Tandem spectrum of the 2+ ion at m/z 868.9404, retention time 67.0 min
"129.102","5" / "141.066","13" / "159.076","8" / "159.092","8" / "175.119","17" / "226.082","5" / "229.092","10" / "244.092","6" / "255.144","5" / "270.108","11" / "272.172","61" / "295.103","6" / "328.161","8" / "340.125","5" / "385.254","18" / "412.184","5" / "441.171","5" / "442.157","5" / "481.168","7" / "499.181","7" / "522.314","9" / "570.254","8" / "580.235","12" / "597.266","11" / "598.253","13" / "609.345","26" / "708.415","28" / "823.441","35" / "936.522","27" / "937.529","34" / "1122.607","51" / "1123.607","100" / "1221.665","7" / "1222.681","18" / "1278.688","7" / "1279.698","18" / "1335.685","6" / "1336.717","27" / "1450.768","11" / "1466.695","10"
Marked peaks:
175.119: y1
272.172: y2
385.254: y3
522.314: y4
609.345: y5
708.415: y6
823.441: y7
936.522: y8
1122.607: y9
1221.665: y10
1278.688: y11
159.076: b2
255.144: y2-NH3
141.066: b2-H2O
270.108: b3-H2O
441.171: b5-H2O
442.157: b5-NH3
499.181: b6-NH3
597.266: b7-H2O
598.253: b7-NH3
226.082: internal EN-H2O
229.092: internal NGG
244.092: internal EN
328.161: internal NGGV
159.092: imm W
Suggested sequence: GTENGGVWLDVSHLPR [almost certain]
Calculated mass: 1735.8642 Da
Error: +1.2 ppm
Bond coverage: 12 of 15
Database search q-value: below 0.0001

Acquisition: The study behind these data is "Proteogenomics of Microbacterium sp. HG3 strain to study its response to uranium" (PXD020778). Sample from Microbacterium sp. The study examines the proteome of Microbacterium sp. HG3 exposed to 10 µM uranyl nitrate compared with unexposed control cultures. Samples were taken 30 min, 4 h and 24 h after exposure, and spectra were searched against a protein database derived from the strain's complete genome. Sample conditions: strain: HG3. Protease: trypsin. The data come from Q Exactive HF.